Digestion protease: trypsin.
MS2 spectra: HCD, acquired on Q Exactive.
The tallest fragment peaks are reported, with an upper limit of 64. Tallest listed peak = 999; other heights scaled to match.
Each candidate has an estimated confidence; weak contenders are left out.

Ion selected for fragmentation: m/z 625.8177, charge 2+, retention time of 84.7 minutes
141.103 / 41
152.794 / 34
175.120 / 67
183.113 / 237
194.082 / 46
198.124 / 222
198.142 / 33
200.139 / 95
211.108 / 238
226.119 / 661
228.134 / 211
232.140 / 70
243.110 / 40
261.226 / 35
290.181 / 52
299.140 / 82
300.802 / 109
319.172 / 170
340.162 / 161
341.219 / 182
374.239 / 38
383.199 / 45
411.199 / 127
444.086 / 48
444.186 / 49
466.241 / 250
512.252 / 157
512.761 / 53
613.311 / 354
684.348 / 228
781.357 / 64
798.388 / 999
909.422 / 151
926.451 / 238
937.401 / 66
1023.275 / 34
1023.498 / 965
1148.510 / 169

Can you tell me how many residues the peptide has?
11 residues in total.

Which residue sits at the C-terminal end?
Arginine, written R.

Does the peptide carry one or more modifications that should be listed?
No, none to report.

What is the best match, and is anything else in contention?
LNPQNAFFSGR 99%

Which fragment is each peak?
y1 = 175.120 | y2 = 232.140 | y3 = 319.172 | y4 = 466.241 | y5 = 613.311 | y6 = 684.348 | y7 = 798.388 | y8 = 926.451 | y9 = 1023.498 | y9(2+) = 512.252 | b2 = 228.134 | y7-NH3 = 781.357 | y8-NH3 = 909.422 | b2-NH3 = 211.108 | a2 = 200.139 | internal PQ-CO = 198.124 | internal PQ = 226.119 | internal QN = 243.110 | internal NPQ = 340.162 | internal PQNA = 411.199

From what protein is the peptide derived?
Peroxisomal multifunctional enzyme type 2 (Hsd17b4, P97852), residues 702 to 712.